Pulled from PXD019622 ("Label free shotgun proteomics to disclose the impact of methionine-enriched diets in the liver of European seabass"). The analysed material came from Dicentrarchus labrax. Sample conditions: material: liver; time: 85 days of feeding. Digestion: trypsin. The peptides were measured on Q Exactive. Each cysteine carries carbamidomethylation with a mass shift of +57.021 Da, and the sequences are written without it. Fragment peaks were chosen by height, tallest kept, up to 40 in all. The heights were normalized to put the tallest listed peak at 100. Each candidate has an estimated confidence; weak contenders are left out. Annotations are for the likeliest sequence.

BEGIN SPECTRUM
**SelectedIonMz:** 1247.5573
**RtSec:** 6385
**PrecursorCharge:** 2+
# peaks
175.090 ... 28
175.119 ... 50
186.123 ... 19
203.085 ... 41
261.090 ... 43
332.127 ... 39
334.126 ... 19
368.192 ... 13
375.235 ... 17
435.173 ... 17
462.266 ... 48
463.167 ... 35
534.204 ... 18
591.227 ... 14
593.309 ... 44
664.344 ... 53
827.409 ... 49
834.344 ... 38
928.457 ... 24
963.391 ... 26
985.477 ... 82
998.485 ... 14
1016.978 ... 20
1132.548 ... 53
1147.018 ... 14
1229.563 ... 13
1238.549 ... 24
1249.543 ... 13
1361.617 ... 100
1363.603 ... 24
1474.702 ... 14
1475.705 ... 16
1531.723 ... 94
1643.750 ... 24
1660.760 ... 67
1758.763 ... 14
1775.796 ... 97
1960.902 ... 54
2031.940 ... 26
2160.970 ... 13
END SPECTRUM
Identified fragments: y1 +R = 175.119, y3 +SL = 375.235, y4 +S = 462.266, y5 +M = 593.309, y6 +A = 664.344, y7 +Y = 827.409, y8 +T = 928.457, y9 +G = 985.477, y10 +F = 1132.548, y12 +DN = 1361.617, y13 +I = 1474.702, y14 +G = 1531.723, y15 +E = 1660.760, y16 +D = 1775.796, y18 +GK = 1960.902, y19 +A = 2031.940, y20 +E = 2160.970, b2 +AM = 203.085, b3 +M = 334.126, b4 +E = 463.167, b5 +A = 534.204, b6 +G = 591.227, b8 +KD = 834.344, b9 +E = 963.391, y11-NH3 = 1229.563, y15-NH3 = 1643.750, y16-NH3 = 1758.763, a2 = 175.090, a4 = 435.173, prec-H2O²⁺ = 1238.549, int GK = 186.123, int ME = 261.090, int MEA = 332.127, y13 isotope = 1475.705
Possible peptides:
1) AMMEAGKDEGIDNFGTYAMSSLR | 99%
Mods: none | Monoisotopic mass: 2493.0974 Da | Precursor error: +1.0 ppm | Intensity explained: 93% | Measured neutral mass: 2493.100 Da | Order not fixed by the main ion series: A1-M2, D12-N13, S21-L22